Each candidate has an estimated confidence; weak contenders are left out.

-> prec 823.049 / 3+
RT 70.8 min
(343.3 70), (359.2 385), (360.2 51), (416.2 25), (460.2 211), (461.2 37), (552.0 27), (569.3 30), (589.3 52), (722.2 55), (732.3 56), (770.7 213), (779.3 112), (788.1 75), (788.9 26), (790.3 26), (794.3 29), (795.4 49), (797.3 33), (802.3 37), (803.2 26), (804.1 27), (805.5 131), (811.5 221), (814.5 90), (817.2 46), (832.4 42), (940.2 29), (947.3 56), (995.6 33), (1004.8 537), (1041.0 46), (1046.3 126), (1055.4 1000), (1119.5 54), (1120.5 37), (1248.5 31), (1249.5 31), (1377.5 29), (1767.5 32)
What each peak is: 343.3: b1, 359.2: y3, 360.2: y3 iso1, 460.2: y4, 461.2: y4 iso1, 569.3: b3, 589.3: y5, 732.3: b4, 817.2: precursor-H2O(3+), 832.4: y7, 995.6: b15-H2O(2+), 1004.8: b15(2+), 1046.3: b16-H2O(2+) or b16-NH3(2+), 1055.4: b16(2+), 1119.5: b8, 1120.5: b8 iso1, 1248.5: b9, 1377.5: b10
ID: (tmt)-LPEYSQTAEEEEDQETPSR
Conf.: 0.99
Molecular formula: C100[13C]4H160N25[15N]O43 | Theoretical neutral mass: 2466.1237 Da | Bond coverage: 10 of 18 | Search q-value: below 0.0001 | Source protein: Apoptotic chromatin condensation inducer in the nucleus (Acin1, Q9JIX8) | Protein positions: 238-256 | Taxon: Mus musculus | Order not shown by the fragments: P2-E3, S5-A8, D13-Q14, P17-R19

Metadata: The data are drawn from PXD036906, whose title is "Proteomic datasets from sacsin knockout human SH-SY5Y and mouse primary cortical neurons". Material from Mus musculus was analysed. The proteins underwent trypsin digestion. Precursors were fragmented using CID. Fragment tolerance: 0.5 m/z.